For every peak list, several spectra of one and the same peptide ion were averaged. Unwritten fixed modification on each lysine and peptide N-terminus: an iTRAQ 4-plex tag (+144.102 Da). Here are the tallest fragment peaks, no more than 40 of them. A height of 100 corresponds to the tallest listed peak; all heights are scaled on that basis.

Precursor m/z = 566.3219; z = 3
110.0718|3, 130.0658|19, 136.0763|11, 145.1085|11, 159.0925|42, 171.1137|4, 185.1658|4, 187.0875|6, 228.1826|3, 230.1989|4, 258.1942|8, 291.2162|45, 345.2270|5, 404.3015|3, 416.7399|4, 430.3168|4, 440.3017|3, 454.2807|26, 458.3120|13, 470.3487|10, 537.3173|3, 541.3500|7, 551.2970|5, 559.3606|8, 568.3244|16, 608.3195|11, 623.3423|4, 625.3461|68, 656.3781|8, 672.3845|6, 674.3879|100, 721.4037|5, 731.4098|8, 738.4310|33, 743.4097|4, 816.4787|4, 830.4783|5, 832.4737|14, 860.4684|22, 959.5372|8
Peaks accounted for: 291.2162: y1 | 454.2807: y2 | 568.3244: y3 | 625.3461: y4 | 738.4310: y5 | 258.1942: b1 | 345.2270: b2 | 458.3120: b3 | 559.3606: b4 | 674.3879: b5 | 860.4684: b6 | 959.5372: b7 | 551.2970: y3-NH3 | 608.3195: y4-NH3 | 721.4037: y5-NH3 | 440.3017: b3-H2O | 541.3500: b4-H2O | 656.3781: b5-H2O | 230.1989: a1 | 430.3168: a3 | 832.4737: a6 | 171.1137: int IG | 136.0763: imm Y | 159.0925: imm W | 145.1085: whole tag
ID: ISLTDWVIGNYK
Certainty: 0.99
Other possibilities: none in contention
Formula: C74[13C]6H125N17[15N]2O21 | Monoisotopic mass: 1695.9439 Da | Backbone bonds with an ion: 11 of 11 | Stretches of unproven order: none

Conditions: The origin of the sample is Plasmodium falciparum. Fragmentation | HCD.